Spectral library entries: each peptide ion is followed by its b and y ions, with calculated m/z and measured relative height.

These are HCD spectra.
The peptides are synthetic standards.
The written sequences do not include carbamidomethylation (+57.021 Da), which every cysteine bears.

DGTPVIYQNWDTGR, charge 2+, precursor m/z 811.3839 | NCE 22
232.140	2	y2
274.103	6	b3
333.188	3	y3
448.215	4	y4
470.225	10	b5
583.309	11	b6
634.294	3	y5
674.836	100	y11^2
725.360	4	y12^2
746.372	3	b7
748.337	7	y6
874.430	1	b8
876.396	8	y7
1039.459	24	y8
1152.543	12	y9
1251.612	2	y10
1348.664	7	y11

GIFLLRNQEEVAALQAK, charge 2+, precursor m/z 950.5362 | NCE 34
147.113	45	y1
171.113	14	b2
218.150	65	y2
318.181	23	b3
346.208	26	y3
431.265	12	b4
459.293	32	y4
530.330	18	y5
536.301	15	b9^2
600.822	74	b10^2
601.367	17	y6
650.356	33	b11^2
685.875	27	b12^2
700.435	19	y7
721.394	9	b13^2
942.552	18	b8
1071.595	30	b9
1200.622	100	y11
1299.706	35	b11
1370.743	50	b12
1441.780	78	b13
1469.807	8	y13
1554.864	49	b14
1682.922	26	b15

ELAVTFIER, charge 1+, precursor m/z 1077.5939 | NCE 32
175.119	100	y1
243.134	18	b2
304.162	15	y2
314.171	45	b3
413.239	17	b4
417.246	6	y3
514.287	15	b5
564.314	15	y4
661.356	25	b6
665.362	9	y5
774.440	13	b7
835.467	6	y7
948.551	47	y8

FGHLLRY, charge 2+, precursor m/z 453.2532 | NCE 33
182.081	5	y1
205.097	3	b2
338.182	9	y2
342.156	22	b3
351.208	67	y5^2
379.719	31	y6^2
451.266	45	y3
455.240	3	b4
564.350	100	y4
701.409	15	y5
758.431	23	y6

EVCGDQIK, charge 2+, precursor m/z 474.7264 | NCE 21
147.113	22	y1
229.118	18	b2
260.197	13	y2
360.671	100	y6^2
388.255	8	y3
410.205	7	y7^2
503.282	6	y4
560.304	82	y5
720.334	77	y6

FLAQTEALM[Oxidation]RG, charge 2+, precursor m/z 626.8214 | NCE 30
232.140	7	y2
261.160	84	b2
332.197	20	b3
379.176	15	y3
397.197	2	y7^2
460.255	8	b4
461.227	6	y8^2
492.260	17	y4
496.745	6	y9^2
553.287	6	y10^2
561.303	5	b5
563.297	29	y5
690.346	2	b6
692.340	39	y6
761.383	2	b7
793.387	92	y7
921.446	42	y8
992.483	100	y9
1105.567	3	y10